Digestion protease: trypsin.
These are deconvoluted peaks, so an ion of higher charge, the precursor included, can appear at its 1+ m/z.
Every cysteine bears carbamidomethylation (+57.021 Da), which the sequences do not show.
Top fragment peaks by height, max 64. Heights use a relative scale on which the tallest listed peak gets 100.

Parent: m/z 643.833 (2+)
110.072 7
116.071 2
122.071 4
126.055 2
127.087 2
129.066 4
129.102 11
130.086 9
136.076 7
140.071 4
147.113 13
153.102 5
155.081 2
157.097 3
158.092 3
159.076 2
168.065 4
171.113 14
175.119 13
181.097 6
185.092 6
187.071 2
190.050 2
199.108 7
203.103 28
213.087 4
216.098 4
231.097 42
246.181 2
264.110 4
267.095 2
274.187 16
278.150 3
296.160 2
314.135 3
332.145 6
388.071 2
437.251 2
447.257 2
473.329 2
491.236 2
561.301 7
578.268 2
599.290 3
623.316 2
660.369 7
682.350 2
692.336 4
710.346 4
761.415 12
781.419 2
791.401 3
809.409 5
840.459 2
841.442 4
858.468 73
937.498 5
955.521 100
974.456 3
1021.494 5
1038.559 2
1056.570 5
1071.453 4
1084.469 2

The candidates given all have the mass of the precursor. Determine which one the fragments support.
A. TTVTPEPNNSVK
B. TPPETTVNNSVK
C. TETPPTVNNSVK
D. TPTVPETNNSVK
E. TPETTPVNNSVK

TETPPTVNNSVK, labeled C. A count of matched b and y ions gives 5 for A, 8 for B, 11 for C, 6 for D and 7 for E.

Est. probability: 99%
Peaks accounted for: y1 = 147.113, y2 = 246.181, y4 = 447.257, y5 = 561.301, y6 = 660.369, y7 = 761.415, y8 = 858.468, y9 = 955.521, y10 = 1056.570, b2 = 231.097, b3 = 332.145, y1-H2O = 129.102, y1-NH3 = 130.086, y8-H2O = 840.459, y8-NH3 = 841.442, y10-H2O = 1038.559, b2-H2O = 213.087, b3-H2O = 314.135, a2 = 203.103, TP-CO internal = 171.113, TP-H2O internal = 181.097, TP internal = 199.108, TPP-H2O internal = 278.150, TPP internal = 296.160, PPTVNN internal = 623.316